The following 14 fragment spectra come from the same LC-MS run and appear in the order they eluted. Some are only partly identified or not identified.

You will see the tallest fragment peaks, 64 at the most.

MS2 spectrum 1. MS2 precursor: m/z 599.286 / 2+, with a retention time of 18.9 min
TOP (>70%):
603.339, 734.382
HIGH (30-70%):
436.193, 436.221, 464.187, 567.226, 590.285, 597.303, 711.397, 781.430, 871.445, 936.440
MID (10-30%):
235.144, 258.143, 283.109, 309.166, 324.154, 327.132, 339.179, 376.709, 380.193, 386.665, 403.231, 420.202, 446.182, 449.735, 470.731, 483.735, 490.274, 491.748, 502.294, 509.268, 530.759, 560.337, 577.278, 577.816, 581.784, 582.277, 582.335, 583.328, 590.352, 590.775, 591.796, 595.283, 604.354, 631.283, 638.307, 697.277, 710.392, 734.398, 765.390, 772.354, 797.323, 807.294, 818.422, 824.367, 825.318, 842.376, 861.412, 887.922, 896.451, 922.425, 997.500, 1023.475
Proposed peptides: {"QSQ[-17.0265]HMTEVVR": "tentative", "Q[-17.0265]SQHMTEVVR": "doubtful"}
Annotated peaks, taking the likeliest candidate:
327.132 → b3
436.193 → a4
436.221 → y7²⁺
446.182 → b4-H2O
464.187 → b4
491.748 → y8²⁺
502.294 → y4
590.285 → precursor-H2O²⁺
590.775 → precursor-NH3²⁺
603.339 → y5
734.382 → y6
797.323 → a7
807.294 → b7-H2O
825.318 → b7
871.445 → y7
1023.475 → b9

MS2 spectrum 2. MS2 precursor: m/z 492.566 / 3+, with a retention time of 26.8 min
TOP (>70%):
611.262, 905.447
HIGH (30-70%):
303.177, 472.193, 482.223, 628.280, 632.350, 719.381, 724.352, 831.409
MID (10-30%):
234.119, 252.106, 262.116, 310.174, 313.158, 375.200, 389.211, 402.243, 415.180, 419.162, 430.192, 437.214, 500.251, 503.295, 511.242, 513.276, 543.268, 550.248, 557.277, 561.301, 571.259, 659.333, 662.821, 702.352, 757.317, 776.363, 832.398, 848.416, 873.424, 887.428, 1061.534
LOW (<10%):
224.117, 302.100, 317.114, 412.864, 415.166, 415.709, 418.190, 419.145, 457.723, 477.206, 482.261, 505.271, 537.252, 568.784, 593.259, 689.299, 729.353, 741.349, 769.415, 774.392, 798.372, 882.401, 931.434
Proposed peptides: {"HNYGVGESFT[-18.0106]VQR": "tentative", "HNYGVGES[-18.0106]FTVQR": "doubtful"}
Annotated peaks, taking the likeliest candidate:
224.117 → a2
252.106 → b2
303.177 → y2
402.243 → y3
415.166 → b3
415.709 → y7-H2O²⁺
472.193 → b4
543.268 → a5
571.259 → b5
611.262 → b6-NH3
628.280 → b6
632.350 → y5
702.352 → y6-NH3
719.381 → y6
757.317 → b7
831.409 → y7-NH3
848.416 → y7
887.428 → y8-H2O
905.447 → y8
1061.534 → y10

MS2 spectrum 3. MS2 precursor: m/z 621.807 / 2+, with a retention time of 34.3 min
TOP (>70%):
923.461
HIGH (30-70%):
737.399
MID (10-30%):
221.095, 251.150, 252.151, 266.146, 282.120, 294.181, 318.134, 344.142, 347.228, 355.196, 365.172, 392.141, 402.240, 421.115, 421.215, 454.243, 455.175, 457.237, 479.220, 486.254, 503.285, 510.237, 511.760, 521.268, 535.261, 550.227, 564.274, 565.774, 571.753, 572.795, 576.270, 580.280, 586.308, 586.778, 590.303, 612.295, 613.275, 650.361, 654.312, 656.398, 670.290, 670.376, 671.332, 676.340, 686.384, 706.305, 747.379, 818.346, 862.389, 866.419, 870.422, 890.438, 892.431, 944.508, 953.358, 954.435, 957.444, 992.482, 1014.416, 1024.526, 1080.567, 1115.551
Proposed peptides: {"YGVGESFTVQR": "confident"}
Modifications: none
Matched intensity: 23%
Annotated peaks:
221.095 → b2
402.240 → y3
486.254 → y4-NH3
503.285 → y4
511.760 → y9²⁺
650.361 → y5
737.399 → y6
866.419 → y7
923.461 → y8

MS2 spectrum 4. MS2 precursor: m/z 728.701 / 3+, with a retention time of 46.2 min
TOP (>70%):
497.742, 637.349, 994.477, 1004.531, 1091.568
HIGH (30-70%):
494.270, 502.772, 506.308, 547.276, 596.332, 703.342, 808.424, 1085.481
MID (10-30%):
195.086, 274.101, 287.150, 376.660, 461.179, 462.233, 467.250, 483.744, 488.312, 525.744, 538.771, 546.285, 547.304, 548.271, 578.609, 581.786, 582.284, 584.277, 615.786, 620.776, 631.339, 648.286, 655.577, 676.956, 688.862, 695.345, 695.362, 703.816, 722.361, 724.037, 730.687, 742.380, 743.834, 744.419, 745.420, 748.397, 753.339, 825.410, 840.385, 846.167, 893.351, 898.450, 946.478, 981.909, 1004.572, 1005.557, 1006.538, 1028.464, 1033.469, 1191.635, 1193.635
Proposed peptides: {"LGHVVMGNN[+0.9840]AVSPYQQVIEK": "leaning", "LGHVVMGN[+0.9840]NAVSPYQQVIEK": "doubtful"}
Annotated peaks, taking the likeliest candidate:
195.086 → internal-GH
488.312 → y4
494.270 → y8-NH3²⁺
497.742 → b10²⁺
502.772 → y8²⁺
506.308 → b5
538.771 → b11-NH3²⁺
546.285 → y9²⁺
547.276 → b11²⁺
581.786 → b12-H2O²⁺
582.284 → b12-NH3²⁺
631.339 → y11²⁺
637.349 → b6
688.862 → y12²⁺
744.419 → y6
808.424 → b8
840.385 → b16-NH3²⁺
898.450 → b17²⁺
946.478 → b18-NH3²⁺
994.477 → b10
1004.531 → y8
1091.568 → y9

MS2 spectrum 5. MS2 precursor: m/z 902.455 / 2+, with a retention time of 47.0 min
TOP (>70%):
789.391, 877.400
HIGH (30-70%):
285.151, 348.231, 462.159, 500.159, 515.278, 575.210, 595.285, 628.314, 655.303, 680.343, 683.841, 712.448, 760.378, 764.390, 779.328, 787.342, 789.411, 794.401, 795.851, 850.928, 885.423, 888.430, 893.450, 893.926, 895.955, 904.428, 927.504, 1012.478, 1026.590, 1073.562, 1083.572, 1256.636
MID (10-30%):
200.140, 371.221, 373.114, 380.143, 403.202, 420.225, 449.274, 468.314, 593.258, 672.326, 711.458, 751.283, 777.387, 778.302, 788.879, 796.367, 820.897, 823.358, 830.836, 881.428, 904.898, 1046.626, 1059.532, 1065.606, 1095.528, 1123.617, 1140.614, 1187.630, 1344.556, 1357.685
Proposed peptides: {"NIGYTDNVGC[+57.0215]IHLISK": "tentative"}
Annotated peaks:
200.140 → a2
285.151 → b3
380.143 → internal-YTD
760.378 → y13²⁺
877.400 → b8
893.450 → precursor-H2O²⁺
927.504 → y8
1140.614 → y10

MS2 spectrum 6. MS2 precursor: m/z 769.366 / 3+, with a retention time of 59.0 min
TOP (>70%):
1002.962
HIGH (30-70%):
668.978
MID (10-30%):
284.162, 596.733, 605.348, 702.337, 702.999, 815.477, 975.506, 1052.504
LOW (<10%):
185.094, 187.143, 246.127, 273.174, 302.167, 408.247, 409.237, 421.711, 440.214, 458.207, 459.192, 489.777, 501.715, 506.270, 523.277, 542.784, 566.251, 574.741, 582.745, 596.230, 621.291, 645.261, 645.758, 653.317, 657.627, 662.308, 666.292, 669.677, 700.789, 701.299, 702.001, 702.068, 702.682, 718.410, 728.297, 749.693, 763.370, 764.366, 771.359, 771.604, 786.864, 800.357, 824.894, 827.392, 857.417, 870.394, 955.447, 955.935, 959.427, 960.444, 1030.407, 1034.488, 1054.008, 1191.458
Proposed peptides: {"TTVPC[+57.0215]VTHAGFC[+57.0215]C[+57.0215]PLVVTMR": "fairly confident"}
Modifications: carbamidomethylation on C5, carbamidomethylation on C12 and carbamidomethylation on C13
Matched intensity: 56%
Annotated peaks:
185.094 → b2-H2O
284.162 → b3-H2O
302.167 → b3
408.247 → y7²⁺
458.207 → internal-TVPC[+57.0215]
506.270 → y4
605.348 → y5
666.292 → b12²⁺
668.978 → y17³⁺
702.001 → y18³⁺
702.337 → y18³⁺ M+1
718.410 → y6
763.370 → precursor-H2O³⁺
815.477 → y7
824.894 → y14²⁺
975.506 → y8
1002.962 → y17²⁺
1052.504 → y18²⁺

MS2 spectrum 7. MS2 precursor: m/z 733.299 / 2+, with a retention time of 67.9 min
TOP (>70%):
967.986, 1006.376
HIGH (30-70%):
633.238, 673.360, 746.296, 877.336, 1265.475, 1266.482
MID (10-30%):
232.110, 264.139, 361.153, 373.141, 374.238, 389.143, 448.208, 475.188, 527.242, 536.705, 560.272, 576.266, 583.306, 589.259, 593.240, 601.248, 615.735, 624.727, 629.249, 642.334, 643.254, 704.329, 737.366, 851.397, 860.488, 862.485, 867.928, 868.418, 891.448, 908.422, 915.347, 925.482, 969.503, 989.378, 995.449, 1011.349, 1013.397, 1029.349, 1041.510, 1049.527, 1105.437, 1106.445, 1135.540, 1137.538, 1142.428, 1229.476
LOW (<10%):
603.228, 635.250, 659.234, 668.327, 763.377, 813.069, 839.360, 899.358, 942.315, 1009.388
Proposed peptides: {"TVC[+57.0215]VEMGDVESAF with a sodium ion in place of a proton (+21.982 Da); the site is not settled": "fairly confident"}
Annotated peaks:
361.153 → b3
589.259 → b5
746.296 → y7
877.336 → y8
1006.376 → y9
1105.437 → y10
1106.445 → y10 M+1
1229.476 → b11
1265.475 → y11
1266.482 → y11 M+1

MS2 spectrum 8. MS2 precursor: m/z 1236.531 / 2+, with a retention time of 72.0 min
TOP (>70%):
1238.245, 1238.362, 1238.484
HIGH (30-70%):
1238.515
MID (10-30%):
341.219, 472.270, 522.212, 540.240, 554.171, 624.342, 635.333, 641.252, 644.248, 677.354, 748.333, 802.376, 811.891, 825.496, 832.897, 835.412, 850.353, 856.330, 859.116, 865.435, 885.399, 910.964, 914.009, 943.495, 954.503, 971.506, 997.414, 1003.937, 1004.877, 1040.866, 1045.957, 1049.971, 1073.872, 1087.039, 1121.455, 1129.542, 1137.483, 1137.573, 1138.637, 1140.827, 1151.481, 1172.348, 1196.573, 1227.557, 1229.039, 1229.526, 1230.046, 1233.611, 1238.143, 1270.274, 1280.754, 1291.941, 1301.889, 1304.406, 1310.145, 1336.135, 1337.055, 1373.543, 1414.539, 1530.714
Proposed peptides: {"MYSVN[+0.9840]GYTFGSLPGLSM[+15.9949]C[+57.0215]AEDR": "doubtful", "MYSVN[+0.9840]GYTFGSLP[+15.9949]GLSMC[+57.0215]AEDR": "doubtful"}
Annotated peaks, taking the likeliest candidate:
997.414 → y8
1045.957 → y19²⁺
1121.455 → b10
1151.481 → y10

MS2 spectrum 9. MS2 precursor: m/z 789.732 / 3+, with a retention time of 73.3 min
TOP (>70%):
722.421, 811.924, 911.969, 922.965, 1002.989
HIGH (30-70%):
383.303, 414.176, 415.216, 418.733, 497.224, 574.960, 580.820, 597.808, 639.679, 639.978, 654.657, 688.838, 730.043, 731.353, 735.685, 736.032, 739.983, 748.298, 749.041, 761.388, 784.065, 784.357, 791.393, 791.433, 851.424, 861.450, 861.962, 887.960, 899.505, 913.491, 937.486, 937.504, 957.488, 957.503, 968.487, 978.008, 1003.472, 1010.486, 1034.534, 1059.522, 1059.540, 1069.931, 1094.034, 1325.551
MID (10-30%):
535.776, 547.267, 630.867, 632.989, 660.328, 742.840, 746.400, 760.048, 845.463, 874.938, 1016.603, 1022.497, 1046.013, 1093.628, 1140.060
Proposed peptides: {"HSVTALLNTWAQSVHQAC[+57.0215]LSAA isolated at M+2": "tentative"}
Annotated peaks:
418.733 → b8²⁺
597.808 → b11²⁺
722.421 → b7
922.965 → b17²⁺
937.504 → b9
1002.989 → b18²⁺
1059.522 → b19²⁺
1094.034 → b20-H2O²⁺

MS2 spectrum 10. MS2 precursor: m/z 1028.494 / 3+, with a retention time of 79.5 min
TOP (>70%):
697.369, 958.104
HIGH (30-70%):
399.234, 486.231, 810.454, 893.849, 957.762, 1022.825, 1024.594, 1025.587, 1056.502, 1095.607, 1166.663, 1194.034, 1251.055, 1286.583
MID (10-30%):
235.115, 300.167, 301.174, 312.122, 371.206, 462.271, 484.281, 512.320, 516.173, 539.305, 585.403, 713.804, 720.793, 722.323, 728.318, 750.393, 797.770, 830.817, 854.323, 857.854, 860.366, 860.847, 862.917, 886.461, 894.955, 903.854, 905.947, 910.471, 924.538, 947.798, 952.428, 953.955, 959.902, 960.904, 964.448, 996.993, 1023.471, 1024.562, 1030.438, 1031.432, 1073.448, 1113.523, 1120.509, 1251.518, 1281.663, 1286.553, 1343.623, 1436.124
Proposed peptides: {"VLWLADC[+57.0215]DVSDSSC[+57.0215]SSLAATLLANHSLR, carrying a sodium ion in place of a proton (+21.982 Da) at an undetermined site": "tentative"}
Annotated peaks:
371.206 → internal-WLA
399.234 → b3
462.271 → y8²⁺
486.231 → internal-WLAD
512.320 → b4
539.305 → y10-H2O²⁺
697.369 → y6
810.454 → y7
953.955 → y18-H2O²⁺
957.762 → y26³⁺
958.104 → y26³⁺ M+1
1022.825 → precursor-NH3³⁺
1024.594 → y9
1095.607 → y10
1113.523 → y21²⁺
1166.663 → y11
1251.055 → y23²⁺
1286.583 → y24²⁺

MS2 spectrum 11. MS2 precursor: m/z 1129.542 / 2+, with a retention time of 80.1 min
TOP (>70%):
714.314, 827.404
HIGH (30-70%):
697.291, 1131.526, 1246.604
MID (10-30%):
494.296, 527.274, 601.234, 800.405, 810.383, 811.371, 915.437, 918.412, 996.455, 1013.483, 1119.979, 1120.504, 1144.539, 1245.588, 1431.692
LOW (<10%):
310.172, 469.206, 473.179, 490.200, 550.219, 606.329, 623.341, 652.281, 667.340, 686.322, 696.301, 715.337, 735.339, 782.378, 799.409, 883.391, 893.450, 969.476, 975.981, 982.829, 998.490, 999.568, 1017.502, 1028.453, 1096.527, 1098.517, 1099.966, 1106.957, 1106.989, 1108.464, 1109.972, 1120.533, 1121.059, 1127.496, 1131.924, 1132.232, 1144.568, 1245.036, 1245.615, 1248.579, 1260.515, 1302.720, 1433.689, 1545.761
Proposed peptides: {"[+57.0215]-GWGDQLIWTQTYEEALYK": "leaning"}
Annotated peaks:
310.172 → y2
473.179 → b4
494.296 → y4
601.234 → b5
623.341 → y5
686.322 → a6
696.301 → b6-H2O
697.291 → b6-NH3
714.314 → b6
799.409 → a7
810.383 → b7-NH3
827.404 → b7
893.450 → y14²⁺
915.437 → y7
996.455 → b8-NH3
998.490 → y8-H2O
1013.483 → b8
1096.527 → b9-H2O
1120.533 → precursor-H2O²⁺
1144.539 → y9
1245.588 → y10
1431.692 → y11

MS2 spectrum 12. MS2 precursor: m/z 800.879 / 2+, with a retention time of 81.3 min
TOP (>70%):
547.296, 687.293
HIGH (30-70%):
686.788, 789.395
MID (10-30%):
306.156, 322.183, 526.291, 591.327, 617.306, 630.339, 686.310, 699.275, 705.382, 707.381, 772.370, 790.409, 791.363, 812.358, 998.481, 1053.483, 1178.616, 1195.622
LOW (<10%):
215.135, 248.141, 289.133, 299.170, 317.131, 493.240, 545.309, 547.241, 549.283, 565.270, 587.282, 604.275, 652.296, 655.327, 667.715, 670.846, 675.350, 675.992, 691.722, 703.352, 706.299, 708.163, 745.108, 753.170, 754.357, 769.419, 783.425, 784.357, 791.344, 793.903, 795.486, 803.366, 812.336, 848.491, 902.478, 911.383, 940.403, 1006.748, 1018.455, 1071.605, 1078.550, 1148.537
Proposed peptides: {"WFLTC[+47.9847]INQPQFR": "fairly confident"}
Modifications: trioxidation on C5
Matched intensity: 30%
Annotated peaks:
306.156 → a2
322.183 → y2
547.296 → y4
675.350 → y5
699.275 → b5
772.370 → y6-NH3
789.395 → y6
812.358 → b6
902.478 → y7

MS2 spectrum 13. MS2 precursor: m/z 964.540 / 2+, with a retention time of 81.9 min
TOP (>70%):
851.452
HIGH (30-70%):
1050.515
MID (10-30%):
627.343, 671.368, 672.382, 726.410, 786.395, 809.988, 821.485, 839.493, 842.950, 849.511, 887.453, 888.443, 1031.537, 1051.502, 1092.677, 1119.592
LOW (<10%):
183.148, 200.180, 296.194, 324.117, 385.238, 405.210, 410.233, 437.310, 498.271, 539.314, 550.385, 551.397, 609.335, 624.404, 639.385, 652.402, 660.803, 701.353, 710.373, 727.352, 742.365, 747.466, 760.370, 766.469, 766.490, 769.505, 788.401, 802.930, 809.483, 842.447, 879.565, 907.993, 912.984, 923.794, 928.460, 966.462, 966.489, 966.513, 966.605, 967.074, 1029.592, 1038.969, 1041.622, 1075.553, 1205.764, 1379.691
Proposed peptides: {"LLPILSQIYTDGPGEALK": "fairly confident"}
Modifications: none
Matched intensity: 37%
Annotated peaks:
405.210 → internal-QIY
437.310 → b4
539.314 → internal-PILSQ
652.402 → internal-PILSQI
671.368 → y7
747.466 → b7-H2O
786.395 → y8
802.930 → y15²⁺
842.447 → y16-H2O²⁺
851.452 → y16²⁺
887.453 → y9
907.993 → y17²⁺
1041.622 → b9
1050.515 → y10

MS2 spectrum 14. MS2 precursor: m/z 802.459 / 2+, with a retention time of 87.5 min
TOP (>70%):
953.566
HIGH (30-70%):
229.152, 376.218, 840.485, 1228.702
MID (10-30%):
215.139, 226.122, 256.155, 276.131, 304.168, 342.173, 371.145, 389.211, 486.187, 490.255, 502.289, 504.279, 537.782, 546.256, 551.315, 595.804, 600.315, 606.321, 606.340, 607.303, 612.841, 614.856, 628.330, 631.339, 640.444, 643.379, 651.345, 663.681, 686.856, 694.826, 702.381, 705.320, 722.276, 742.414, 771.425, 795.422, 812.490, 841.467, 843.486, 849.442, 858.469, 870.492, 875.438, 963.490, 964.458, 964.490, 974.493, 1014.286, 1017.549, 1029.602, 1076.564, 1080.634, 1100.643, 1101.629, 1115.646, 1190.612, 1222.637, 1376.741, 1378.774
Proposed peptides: {"KLEAADLVIFQFPL": "leaning"}
Annotated peaks:
229.152 → y2
376.218 → y3
504.279 → y4
606.340 → b11-NH3²⁺
614.856 → b11²⁺
628.330 → b6
651.345 → y5
812.490 → a8
840.485 → b8
953.566 → b9
1100.643 → b10
1228.702 → b11

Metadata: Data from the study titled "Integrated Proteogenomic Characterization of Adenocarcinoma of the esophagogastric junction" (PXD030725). The sample under study is from Homo sapiens. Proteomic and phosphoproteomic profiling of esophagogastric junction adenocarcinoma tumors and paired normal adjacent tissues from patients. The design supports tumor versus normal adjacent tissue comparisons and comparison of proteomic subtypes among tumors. Tissue ground under liquid nitrogen, lysed, TCA precipitated, trypsin digested; phosphopeptides enriched by IMAC; nanoElute reversed-phase gradient, timsTOF Pro in PASEF mode. The sample: material: esophagogastric junction tissue. The enzyme used for digestion was trypsin.